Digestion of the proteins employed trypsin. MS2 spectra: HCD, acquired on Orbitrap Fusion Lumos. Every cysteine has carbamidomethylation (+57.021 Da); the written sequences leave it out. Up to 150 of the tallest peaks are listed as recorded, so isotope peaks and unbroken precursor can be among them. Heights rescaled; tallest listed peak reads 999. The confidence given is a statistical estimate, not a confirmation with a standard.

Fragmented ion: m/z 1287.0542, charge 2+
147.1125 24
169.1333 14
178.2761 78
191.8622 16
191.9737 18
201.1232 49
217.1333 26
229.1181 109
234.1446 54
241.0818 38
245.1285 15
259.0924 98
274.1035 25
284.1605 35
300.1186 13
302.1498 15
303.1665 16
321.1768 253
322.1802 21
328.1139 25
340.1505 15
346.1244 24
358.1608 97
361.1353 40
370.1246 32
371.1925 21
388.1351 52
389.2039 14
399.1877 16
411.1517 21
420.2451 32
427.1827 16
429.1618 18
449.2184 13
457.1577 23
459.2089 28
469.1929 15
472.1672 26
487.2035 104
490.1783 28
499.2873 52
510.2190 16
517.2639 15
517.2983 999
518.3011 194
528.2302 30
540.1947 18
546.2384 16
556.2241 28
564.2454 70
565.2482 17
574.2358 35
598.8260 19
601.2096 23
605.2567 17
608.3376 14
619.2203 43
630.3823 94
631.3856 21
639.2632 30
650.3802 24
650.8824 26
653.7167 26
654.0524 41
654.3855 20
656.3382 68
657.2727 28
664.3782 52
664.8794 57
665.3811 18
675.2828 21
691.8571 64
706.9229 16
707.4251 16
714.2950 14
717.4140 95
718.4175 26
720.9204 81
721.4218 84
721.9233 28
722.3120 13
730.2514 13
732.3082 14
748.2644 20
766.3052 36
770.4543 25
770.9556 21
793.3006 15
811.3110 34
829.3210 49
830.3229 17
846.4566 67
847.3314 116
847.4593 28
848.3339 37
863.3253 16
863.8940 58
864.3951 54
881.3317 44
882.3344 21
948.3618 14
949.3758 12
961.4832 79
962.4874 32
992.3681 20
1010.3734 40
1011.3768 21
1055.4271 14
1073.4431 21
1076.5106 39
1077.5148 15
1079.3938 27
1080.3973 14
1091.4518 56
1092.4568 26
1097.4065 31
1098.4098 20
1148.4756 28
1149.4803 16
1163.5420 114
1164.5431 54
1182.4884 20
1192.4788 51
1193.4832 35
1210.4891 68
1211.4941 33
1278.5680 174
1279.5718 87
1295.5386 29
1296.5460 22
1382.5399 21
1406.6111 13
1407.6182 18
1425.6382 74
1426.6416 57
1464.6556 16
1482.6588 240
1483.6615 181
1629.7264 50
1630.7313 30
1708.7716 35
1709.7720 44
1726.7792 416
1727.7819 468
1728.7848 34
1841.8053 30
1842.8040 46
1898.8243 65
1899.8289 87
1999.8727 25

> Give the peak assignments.
y1 147.1125 | a2 201.1232 | int. PF-28 217.1333 | b2 229.1181 | y2 234.1446 | int. EE-18 241.0818 | int. PF 245.1285 | int. EE 259.0924 | int. TGD 274.1035 | int. PVS 284.1605 | int. PFG 302.1498 | y3-18 303.1665 | y3 321.1768 | y3+i 322.1802 | int. EES-18 328.1139 | b3-18 340.1505 | int. EES 346.1244 | b3 358.1608 | int. STGD 361.1353 | int. EEE-18 370.1246 | int. PVSS 371.1925 | int. EEE 388.1351 | y4 420.2451 | int. PFGF 449.2184 | a4 459.2089 | b4-18 469.1929 | b4 487.2035 | y5-18 499.2873 | y5 517.2983 | y5+i 518.3011 | a5 546.2384 | b5-18 556.2241 | int. PFGFD 564.2454 | int. PFGFD+i 565.2482 | b5 574.2358 | y6 630.3823 | y6+i 631.3856 | b6-18 657.2727 | b6 675.2828 | b7-18 714.2950 | y7 717.4140 | y7+i 718.4175 | b7 732.3082 | b8-18 829.3210 | b8-18+i 830.3229 | y8 846.4566 | b8 847.3314 | y8+i 847.4593 | b8+i 848.3339 | y16^2 863.8940 | y16^2+i 864.3951 | y9 961.4832 | y9+i 962.4874 | b10-18 1073.4431 | y10 1076.5106 | y10+i 1077.5148 | b10 1091.4518 | b10+i 1092.4568 | b11 1148.4756 | b11+i 1149.4803 | y11 1163.5420 | y11+i 1164.5431 | y12 1278.5680 | y12+i 1279.5718 | b12 1295.5386 | b12+i 1296.5460 | y13-18 1407.6182 | y13 1425.6382 | y13+i 1426.6416 | y14-18 1464.6556 | y14 1482.6588 | y14+i 1483.6615 | y15 1629.7264 | y15+i 1630.7313 | y16-18 1708.7716 | y16-18+i 1709.7720 | y16 1726.7792 | y16+i 1727.7819 | y16+2i 1728.7848 | y17 1841.8053 | y17+i 1842.8040 | y18 1898.8243 | y18+i 1899.8289 | y19 1999.8727

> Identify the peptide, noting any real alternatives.
  VEEESTGDPFGFDSDDESLPVSSK: near certain

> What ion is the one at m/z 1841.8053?
The ion y17 gives the peak at m/z 1841.8053; it corresponds to the last 17 residues (DPFGFDSDDESLPVSSK), charge 1+.